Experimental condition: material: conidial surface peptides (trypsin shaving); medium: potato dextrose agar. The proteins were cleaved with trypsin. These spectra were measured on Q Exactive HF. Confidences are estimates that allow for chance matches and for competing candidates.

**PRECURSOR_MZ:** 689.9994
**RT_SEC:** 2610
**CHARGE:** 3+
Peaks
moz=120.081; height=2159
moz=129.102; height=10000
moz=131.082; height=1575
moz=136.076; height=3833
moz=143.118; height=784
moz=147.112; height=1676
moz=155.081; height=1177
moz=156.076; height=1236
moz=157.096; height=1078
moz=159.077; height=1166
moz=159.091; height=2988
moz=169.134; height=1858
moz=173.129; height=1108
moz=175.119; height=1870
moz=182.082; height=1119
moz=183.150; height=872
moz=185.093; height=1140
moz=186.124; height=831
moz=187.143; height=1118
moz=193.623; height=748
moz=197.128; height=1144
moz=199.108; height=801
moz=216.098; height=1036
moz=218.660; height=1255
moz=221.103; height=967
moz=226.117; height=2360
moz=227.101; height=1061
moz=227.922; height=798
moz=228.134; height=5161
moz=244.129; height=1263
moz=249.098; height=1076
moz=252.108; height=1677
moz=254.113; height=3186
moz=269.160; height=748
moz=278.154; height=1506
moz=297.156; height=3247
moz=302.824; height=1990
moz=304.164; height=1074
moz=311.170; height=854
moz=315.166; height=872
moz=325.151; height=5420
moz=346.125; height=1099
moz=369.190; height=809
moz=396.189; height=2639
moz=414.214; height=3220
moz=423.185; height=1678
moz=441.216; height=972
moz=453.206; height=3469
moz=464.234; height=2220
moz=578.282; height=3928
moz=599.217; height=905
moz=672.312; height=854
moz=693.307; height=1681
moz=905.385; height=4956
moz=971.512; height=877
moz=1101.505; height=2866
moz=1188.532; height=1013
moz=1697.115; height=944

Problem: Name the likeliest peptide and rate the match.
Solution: [Gln->pyro-Glu]-QAAAAGLGVSASPVPDDHHER (confidence 99%)

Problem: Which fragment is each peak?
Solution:
- 155.081: a2
- 175.119: y1
- 226.117: a3
- 228.134: internal-GLG
- 244.129: internal-GVS
- 254.113: b3
- 297.156: a4
- 304.164: y2
- 315.166: internal-GVSA
- 325.151: b4
- 396.189: b5
- 441.216: y3
- 453.206: b6
- 578.282: y4
- 693.307: y5
- 905.385: y7
- 1101.505: y9
- 1188.532: y10

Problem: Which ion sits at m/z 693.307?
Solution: mz=693.307; ion=y5; description=the last 5 residues (DHHER), charge 1+

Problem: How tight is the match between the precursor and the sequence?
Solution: Theoretical m/z = 689.9996, thus error = -0.3 ppm.

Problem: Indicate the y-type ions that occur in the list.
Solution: y1, y2, y3, y4, y5, y7, y9 and y10.